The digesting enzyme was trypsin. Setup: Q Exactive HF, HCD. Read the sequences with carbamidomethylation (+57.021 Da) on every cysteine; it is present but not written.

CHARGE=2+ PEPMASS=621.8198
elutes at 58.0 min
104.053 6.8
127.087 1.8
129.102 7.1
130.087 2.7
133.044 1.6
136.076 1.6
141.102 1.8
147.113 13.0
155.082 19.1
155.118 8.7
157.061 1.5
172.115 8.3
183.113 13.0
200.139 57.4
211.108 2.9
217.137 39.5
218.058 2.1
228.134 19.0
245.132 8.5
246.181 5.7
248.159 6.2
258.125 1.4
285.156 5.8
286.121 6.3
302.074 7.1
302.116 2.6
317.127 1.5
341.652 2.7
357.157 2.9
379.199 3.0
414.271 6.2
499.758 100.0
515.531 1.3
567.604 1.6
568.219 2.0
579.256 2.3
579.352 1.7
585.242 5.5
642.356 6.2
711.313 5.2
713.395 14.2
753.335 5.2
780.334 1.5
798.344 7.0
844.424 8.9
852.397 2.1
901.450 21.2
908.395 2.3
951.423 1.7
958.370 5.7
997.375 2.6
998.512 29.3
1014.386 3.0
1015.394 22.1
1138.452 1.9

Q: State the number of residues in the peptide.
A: The peptide has 12 residues.

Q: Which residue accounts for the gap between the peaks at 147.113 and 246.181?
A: Gap 99.068: valine (V), residue mass 99.068.

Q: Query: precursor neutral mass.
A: It is 1241.625 Da, since (m/z − 1.00728) × 2 gives that value.

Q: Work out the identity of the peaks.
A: 147.11 y1 | 246.18 y2 | 414.27 y4 | 642.36 y6 | 713.40 y7 | 901.45 y9 | 998.51 y10 | 499.76 y10(2+) | 245.13 b2 | 129.10 y1-H2O | 130.09 y1-NH3 | 217.14 a2 | 127.09 int. PG-CO | 155.08 int. PG | 286.12 int. PGM | 317.13 int. MAN | 357.16 int. PGMA | 585.24 int. PGMANN | 104.05 immonium M

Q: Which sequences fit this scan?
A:
1) MIPGMANNPAVK | high, 99%